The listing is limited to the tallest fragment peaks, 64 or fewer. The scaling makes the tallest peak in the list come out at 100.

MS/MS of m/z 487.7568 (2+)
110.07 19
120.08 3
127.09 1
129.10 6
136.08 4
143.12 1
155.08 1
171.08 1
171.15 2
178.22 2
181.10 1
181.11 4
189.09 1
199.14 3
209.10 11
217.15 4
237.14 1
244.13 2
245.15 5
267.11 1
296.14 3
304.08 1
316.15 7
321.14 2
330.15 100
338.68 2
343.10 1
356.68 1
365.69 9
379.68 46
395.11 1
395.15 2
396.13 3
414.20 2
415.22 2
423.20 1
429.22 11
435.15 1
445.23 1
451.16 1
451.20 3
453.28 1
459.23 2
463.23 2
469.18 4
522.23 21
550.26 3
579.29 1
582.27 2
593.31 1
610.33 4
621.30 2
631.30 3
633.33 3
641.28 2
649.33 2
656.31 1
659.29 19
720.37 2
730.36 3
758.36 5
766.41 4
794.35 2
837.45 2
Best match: HASPEHVVV - firm, 99%
Precursor error: +0.9 ppm
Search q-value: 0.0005
Taxon: Homo sapiens
Observed mass: 973.499 Da
Fragment ions:
110.07 → imm. H
181.11 → a2
199.14 → y2-H2O
209.10 → b2
217.15 → y2
237.14 → internal-HV
267.11 → internal-EH
296.14 → b3
321.14 → b6-H2O++
330.15 → b6++
379.68 → b7++
429.22 → b8++
451.20 → internal-SPEH
453.28 → y4
463.23 → internal-PEHV
522.23 → b5
631.30 → a6
641.28 → b6-H2O
659.29 → b6
730.36 → a7
758.36 → b7
766.41 → y7
837.45 → y8

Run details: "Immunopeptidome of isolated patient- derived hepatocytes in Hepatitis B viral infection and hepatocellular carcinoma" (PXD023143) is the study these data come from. organism=Homo sapiens. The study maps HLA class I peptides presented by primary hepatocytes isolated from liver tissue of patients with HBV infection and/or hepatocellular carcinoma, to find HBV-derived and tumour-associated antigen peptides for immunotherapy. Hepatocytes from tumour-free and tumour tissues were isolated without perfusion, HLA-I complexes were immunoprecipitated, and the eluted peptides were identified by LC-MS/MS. Experimental condition: extract: HLA-I bound peptides (immunoprecipitation). Protease treatment was omitted before the peptides were measured. Acquisition details: instrument Orbitrap Fusion Lumos, fragmentation HCD.